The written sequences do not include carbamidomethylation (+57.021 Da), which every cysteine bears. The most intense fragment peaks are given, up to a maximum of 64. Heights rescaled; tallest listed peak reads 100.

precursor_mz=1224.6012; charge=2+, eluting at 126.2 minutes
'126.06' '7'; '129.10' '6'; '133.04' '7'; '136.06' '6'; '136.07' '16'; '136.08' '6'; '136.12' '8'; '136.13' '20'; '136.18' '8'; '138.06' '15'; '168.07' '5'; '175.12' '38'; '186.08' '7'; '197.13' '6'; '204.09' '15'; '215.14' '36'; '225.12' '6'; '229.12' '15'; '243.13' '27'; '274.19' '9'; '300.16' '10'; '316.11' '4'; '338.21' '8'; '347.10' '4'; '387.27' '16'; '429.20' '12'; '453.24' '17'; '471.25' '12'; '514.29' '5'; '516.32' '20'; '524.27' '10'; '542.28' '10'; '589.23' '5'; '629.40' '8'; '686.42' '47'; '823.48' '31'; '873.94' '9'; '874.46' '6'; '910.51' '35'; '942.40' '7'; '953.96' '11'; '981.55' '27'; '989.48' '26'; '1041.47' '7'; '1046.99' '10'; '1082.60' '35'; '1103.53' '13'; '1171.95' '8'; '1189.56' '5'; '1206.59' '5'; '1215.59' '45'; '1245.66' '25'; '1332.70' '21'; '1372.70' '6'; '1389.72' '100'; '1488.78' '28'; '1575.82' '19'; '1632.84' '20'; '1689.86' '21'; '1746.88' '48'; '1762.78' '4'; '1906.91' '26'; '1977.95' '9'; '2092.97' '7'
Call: EILDACGGGSVGSYTASHGIELVR
Probability correct: 99%
Modifications: only the fixed ones
Formula: C103H166N30O37S
Precursor mass error: +5.2 ppm
Share of listed intensity explained: 85%
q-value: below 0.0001
Protein: alanine transaminase (A0A8R2LY49)
Measured neutral mass: 2447.188 Da
Matched peaks:
- immonium C(cam), 133.04
- immonium Y, 136.08
- y1, 175.12
- a2, 215.14
- b2-H2O, 225.12
- LD internal, 229.12
- b2, 243.13
- y2, 274.19
- LDA internal, 300.16
- b3-H2O, 338.21
- DAC internal, 347.10
- y3, 387.27
- b4-H2O, 453.24
- b4, 471.25
- a5, 514.29
- y4, 516.32
- b5-H2O, 524.27
- b5, 542.28
- y5, 629.40
- y6, 686.42
- y7, 823.48
- y18++, 873.94
- y8, 910.51
- b10-H2O, 942.40
- y19++, 953.96
- y9, 981.55
- y20++, 989.48
- b11-H2O, 1041.47
- y21++, 1046.99
- y10, 1082.60
- y22++, 1103.53
- prec-H2O++, 1215.59
- y11, 1245.66
- y12, 1332.70
- y13-NH3, 1372.70
- y13, 1389.72
- y14, 1488.78
- y15, 1575.82
- y16, 1632.84
- y17, 1689.86
- y18, 1746.88
- b18, 1762.78
- y19, 1906.91
- y20, 1977.95
- y21, 2092.97

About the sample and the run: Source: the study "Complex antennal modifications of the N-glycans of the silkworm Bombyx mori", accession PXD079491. In terms of species, the sample is from Bombyx mori. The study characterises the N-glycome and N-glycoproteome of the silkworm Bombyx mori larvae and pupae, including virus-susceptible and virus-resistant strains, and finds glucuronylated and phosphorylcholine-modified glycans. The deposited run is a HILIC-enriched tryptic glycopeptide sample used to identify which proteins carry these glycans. Digested with trypsin. Data were collected with HCD fragmentation on Q Exactive HF.